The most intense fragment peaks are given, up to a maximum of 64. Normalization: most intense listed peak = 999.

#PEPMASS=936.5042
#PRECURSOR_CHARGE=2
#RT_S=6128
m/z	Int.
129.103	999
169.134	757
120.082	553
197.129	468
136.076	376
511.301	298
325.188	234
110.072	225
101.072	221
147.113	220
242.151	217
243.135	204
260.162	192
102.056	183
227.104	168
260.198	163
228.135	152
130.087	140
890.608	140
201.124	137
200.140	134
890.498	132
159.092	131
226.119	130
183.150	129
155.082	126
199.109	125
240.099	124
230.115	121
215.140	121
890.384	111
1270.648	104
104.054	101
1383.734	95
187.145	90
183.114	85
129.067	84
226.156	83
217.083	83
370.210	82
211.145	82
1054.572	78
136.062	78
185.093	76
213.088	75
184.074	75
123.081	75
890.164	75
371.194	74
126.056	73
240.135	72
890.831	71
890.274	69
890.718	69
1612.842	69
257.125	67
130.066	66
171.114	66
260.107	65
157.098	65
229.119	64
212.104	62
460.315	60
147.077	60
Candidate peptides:
1. PRASVPEGFLSELTQQL (0.90)
PTMs: none
Calculated mass: 1870.9789 Da
Precursor mass error: +8.0 ppm
Cleavages seen: 5 of 16
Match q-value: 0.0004
Protein: Macrophage migration inhibitory factor (Mif, P34884)
Position in protein: 11-27
Measured neutral mass: 1870.994 Da
Peaks accounted for:
immonium Q: 101.07
immonium E: 102.06
immonium F: 120.08
y2-H2O: 242.15
y2-NH3: 243.14
y2: 260.16
y3-H2O: 370.21
y3-NH3: 371.19
b5: 511.30
b10: 1054.57
b12: 1270.65
b13: 1383.73
b15: 1612.84

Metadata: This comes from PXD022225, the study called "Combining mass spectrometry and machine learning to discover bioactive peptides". Biological source: Mus musculus. Sample conditions: material: brain; strain: C57BL/KS; genotype: Lepr db/+; health: lean control; time: age 15 weeks. Take into account that no protease digestion was applied to these peptides. Ion dissociation was performed by HCD.